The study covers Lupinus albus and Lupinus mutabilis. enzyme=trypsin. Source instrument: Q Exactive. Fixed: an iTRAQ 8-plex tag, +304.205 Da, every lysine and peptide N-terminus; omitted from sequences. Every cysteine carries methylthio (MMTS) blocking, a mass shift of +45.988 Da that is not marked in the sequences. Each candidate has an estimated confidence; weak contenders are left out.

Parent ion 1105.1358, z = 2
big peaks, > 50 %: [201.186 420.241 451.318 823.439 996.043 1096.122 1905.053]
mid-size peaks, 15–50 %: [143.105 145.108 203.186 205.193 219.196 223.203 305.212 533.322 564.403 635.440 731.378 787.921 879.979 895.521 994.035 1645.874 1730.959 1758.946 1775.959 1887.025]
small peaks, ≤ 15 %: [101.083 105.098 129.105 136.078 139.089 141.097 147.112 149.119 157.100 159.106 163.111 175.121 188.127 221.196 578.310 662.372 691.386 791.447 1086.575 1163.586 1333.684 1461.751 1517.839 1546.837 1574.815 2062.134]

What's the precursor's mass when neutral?
2208.257 Da, from (m/z − 1.00728) × 2.

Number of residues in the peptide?
14 residues in total.

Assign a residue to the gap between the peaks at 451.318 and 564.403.
The gap comes to 113.085. The residue that fits is leucine or isoleucine (L/I), residue mass 113.084.

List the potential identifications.
1. DEISREEAVQLALK: 95%

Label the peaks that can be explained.
305.212 (whole tag), 420.241 (b1), 451.318 (y1), 564.403 (y2), 635.440 (y3), 662.372 (b3), 731.378 (b10²⁺), 787.921 (b11²⁺), 823.439 (b12²⁺), 879.979 (b13²⁺), 895.521 (y13²⁺), 1096.122 (prec-H2O²⁺), 1163.586 (b7), 1333.684 (b9), 1461.751 (b10), 1645.874 (b12), 1730.959 (a13), 1758.946 (b13)

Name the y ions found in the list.
y1, y2, y3 and y13.

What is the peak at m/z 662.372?
m/z 662.372: b3, the first 3 residues (DEI), charge 1+.

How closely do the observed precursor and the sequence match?
The calculated m/z is 1105.1360, so the error is -0.2 ppm.